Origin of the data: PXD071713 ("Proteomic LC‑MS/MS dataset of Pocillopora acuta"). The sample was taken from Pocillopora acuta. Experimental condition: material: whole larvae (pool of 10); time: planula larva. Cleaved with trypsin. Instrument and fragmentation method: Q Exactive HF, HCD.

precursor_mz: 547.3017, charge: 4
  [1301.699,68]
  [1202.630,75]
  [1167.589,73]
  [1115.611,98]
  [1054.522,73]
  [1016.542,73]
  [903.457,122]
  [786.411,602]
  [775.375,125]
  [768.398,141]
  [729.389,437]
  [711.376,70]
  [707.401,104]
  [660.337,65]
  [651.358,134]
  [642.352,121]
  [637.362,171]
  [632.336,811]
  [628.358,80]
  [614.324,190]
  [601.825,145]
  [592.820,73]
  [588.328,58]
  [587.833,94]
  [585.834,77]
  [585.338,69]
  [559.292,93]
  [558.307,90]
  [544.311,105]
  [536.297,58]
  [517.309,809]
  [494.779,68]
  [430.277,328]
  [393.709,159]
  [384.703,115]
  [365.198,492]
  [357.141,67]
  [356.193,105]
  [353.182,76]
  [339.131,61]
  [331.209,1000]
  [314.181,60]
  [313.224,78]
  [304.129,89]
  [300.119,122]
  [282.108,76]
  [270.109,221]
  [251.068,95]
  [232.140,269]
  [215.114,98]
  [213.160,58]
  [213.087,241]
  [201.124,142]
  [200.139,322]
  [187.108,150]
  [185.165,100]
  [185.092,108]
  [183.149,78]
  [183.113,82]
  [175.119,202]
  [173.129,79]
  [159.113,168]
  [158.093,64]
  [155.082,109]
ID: AKIDMTDKLVSVVGPDSVVGR (99%)
Modifications: none | Elemental formula: C94H164N26O31S | Theoretical neutral mass: 2185.1777 Da | Matched intensity: 83% | Neutral mass: 2185.178 Da
What each peak is: 331.21 is y3 | 632.34 is y6 | 517.31 is y5 | 786.41 is y8 | 365.20 is y7(2+) | 729.39 is y7 | 430.28 is y4 | 200.14 is b2 | 232.14 is y2 | 213.09 is internal-PD | 270.11 is internal-GPD | 175.12 is y1 | 614.32 is y6-H2O | 159.11 is internal-VS-CO | 393.71 is y8(2+) | 187.11 is internal-VS | 601.83 is b11(2+) | 768.40 is y8-H2O | 651.36 is b12(2+) | 300.12 is internal-PDS | 903.46 is b8 | 642.35 is b12-H2O(2+) | 384.70 is y8-H2O(2+) | 155.08 is internal-GP | 185.09 is internal-PD-CO | 356.19 is y7-H2O(2+) | 185.17 is internal-LV-CO | 1115.61 is b10 | 215.11 is y2-NH3 | 559.29 is b5 | 558.31 is b10(2+) | 183.11 is b2-NH3 | 313.22 is b3 | 282.11 is internal-PDS-H2O | 592.82 is b11-H2O(2+) | 1016.54 is b9 | 711.38 is y7-H2O | 357.14 is internal-GPDS | 660.34 is b6 | 158.09 is y1-NH3 | 314.18 is y3-NH3 | 213.16 is internal-LV | 536.30 is y11(2+)